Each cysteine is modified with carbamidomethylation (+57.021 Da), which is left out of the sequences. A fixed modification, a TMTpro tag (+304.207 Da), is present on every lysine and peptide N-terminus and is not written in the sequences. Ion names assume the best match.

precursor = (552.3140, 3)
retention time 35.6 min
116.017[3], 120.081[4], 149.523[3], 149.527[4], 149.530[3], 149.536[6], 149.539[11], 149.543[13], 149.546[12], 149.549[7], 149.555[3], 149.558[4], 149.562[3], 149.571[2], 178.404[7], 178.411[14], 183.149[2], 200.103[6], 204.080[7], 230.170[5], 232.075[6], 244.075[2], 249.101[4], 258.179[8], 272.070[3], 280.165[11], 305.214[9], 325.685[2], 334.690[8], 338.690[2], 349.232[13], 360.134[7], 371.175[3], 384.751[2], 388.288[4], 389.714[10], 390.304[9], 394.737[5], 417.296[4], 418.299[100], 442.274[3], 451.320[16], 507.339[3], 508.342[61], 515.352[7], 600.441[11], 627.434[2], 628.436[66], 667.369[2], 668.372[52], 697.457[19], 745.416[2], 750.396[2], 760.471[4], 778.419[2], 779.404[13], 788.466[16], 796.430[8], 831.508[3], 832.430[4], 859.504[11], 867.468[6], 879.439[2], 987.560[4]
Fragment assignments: 200.103 internal AQ, 204.080 internal CA-CO, 232.075 internal CA, 305.214 intact tag, 334.690 y3²⁺, 360.134 internal CAQ, 371.175 internal PIC, 390.304 a1, 418.299 b1, 451.320 y1, 508.342 y2, 515.352 b2, 600.441 a3, 628.436 b3, 668.372 y3, 760.471 a4, 778.419 y4-H2O, 779.404 y4-NH3, 788.466 b4, 796.430 y4, 831.508 a5, 859.504 b5, 867.468 y5, 987.560 b6
Top hit: LPICAQCGK, 99%
Modifications: only the fixed ones; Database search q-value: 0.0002; Protein: Zinc finger protein 330 (ZNF330, Q9Y3S2); Residues: 64-72; Protein's organism: Homo sapiens; Precursor neutral mass: 1653.920 Da; Stretches of unproven order: none

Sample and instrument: The sample was prepared from Homo sapiens. Proteins were digested with trypsin. Data were collected with HCD fragmentation on Orbitrap Fusion Lumos.